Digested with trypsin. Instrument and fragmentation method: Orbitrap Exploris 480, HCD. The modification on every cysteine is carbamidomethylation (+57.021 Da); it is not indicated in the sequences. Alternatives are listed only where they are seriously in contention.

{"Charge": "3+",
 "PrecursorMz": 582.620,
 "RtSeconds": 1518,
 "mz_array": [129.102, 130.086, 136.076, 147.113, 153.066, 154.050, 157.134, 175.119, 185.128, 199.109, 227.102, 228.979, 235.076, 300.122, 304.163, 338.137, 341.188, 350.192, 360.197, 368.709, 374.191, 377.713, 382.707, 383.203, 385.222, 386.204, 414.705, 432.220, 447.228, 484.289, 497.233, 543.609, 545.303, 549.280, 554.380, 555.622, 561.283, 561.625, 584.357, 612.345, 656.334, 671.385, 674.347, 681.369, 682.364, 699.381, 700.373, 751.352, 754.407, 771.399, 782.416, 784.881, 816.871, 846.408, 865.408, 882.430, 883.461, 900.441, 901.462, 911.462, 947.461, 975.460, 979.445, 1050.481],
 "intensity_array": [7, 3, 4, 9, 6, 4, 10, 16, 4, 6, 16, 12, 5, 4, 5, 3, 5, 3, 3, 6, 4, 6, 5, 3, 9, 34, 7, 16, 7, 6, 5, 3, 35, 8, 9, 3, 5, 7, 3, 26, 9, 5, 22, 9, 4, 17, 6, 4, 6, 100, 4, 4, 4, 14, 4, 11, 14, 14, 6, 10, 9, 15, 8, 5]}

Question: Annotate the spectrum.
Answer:
175.119: y1 +R
304.163: y2 +E
432.220: y3 +Q
545.303: y4 +I
674.347: y5 +E
771.399: y6 +P
386.204: y6++
900.441: y7 +E
385.222: b3 +LDR
484.289: b4 +V
612.345: b5 +Q
699.381: b6 +S
350.192: b6++
846.408: b7 +M(+15.99)
975.460: b8 +E
656.334: y5-H2O
882.430: y7-H2O
681.369: b6-H2O
341.188: b6-H2O++
782.416: b7-CH4SO
414.705: b7-H2O++
911.462: b8-CH4SO
671.385: a6
947.461: a8
199.109: internal EP-CO
227.102: internal EP
235.076: internal SM(+15.99)

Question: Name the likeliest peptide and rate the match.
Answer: LDRVQSM(+15.99)EPEIQER
Probability correct: 99%

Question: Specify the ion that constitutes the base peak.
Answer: The ion y6 gives the peak at m/z 771.399; it corresponds to the last 6 residues (PEIQER), charge 1+.

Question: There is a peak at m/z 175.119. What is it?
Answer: Peak m/z 175.119 -> y1: the last residue (R), charge 1+.

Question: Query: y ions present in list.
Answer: y1, y2, y3, y4, y5, y6 and y7.

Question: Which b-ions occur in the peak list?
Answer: b3, b4, b5, b6, b7 and b8.